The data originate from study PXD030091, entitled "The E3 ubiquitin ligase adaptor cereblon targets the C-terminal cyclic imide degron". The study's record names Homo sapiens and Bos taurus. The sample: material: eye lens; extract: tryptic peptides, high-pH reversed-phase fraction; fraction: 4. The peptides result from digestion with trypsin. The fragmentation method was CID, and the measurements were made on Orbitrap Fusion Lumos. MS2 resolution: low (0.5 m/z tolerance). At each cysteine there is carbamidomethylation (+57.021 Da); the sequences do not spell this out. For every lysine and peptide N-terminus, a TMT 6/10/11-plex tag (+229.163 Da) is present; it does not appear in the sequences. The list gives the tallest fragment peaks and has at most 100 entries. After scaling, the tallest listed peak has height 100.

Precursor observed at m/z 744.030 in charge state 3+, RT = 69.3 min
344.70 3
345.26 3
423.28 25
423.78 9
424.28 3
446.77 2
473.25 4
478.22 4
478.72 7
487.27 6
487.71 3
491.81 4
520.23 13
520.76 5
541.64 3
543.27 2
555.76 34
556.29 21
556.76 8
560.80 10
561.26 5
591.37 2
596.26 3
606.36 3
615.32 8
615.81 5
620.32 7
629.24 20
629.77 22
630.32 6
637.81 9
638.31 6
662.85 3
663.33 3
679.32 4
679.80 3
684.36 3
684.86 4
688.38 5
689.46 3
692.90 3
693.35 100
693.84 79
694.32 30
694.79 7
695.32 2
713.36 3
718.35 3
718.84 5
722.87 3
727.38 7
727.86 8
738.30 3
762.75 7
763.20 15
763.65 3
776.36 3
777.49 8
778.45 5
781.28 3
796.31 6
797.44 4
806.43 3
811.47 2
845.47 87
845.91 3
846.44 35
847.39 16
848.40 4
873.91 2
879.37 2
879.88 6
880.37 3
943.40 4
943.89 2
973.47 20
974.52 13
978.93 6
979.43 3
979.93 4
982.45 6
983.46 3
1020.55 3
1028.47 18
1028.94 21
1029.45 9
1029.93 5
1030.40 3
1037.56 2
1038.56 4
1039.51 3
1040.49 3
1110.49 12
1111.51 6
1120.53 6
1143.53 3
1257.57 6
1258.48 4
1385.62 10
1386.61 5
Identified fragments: y3 +AVR = 345.26 | y4 +Q = 473.25 | y7 +PQM[Oxidation] = 845.47 | y7++ = 423.28 | y8 +Q = 973.47 | y8++ = 487.27 | y9 +F = 1120.53 | y9++ = 560.80 | b4 = 796.31 | b5 +W = 982.45 | b6++ +G = 520.23 | b7 +A = 1110.49 | b7++ = 555.76 | b8 +F = 1257.57 | b8++ = 629.77 | b9 +Q = 1385.62 | b9++ = 693.35 | b15++ = 1028.94 | b4 iso1 = 797.44 | y8 iso1 = 974.52 | b5 iso1 = 983.46 | b7 iso1 = 1111.51 | b8 iso1 = 1258.48 | b9 iso1 = 1386.61
Top hit: HWNEWGAFQPQM[Oxidation]QAVR, 0.99
Elemental formula: C98[13C]4H145N28[15N]O26S | Matched intensity: 45% | Bonds covered: 9 of 15 | From protein: Beta-crystallin B1 (CRYBB1, P07318) | Protein positions: 216-231 | Protein's organism: Bos taurus | Measured neutral mass: 2229.068 Da